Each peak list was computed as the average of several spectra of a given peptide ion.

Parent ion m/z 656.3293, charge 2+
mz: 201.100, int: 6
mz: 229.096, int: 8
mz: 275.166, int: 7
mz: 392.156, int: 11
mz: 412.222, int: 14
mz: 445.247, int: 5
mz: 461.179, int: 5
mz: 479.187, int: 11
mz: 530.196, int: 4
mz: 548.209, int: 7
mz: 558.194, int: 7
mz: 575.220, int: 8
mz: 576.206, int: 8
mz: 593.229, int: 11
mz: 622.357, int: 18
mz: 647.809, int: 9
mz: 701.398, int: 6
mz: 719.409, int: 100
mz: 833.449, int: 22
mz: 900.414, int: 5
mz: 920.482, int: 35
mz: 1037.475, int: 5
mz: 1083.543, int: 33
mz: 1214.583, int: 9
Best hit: PMYSNPPIHGAK (0.99)
Mods: none | Elemental formula: C59H90N16O16S | Matched intensity: 93% | Bonds covered: 8 of 11
Fragment assignments:
a2 201.100
b2 229.096
y3 275.166
b3 392.156
y4 412.222
int. PPIH 445.247
b4-H2O 461.179
b4 479.187
b5-H2O 575.220
b5-NH3 576.206
b5 593.229
y6 622.357
parent-NH3 2+ 647.809
y7 719.409
y8 833.449
b8 900.414
y9 920.482
b9 1037.475
y10 1083.543
y11 1214.583

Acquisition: Sample organism: Zea mays. Ions fragmented via CID.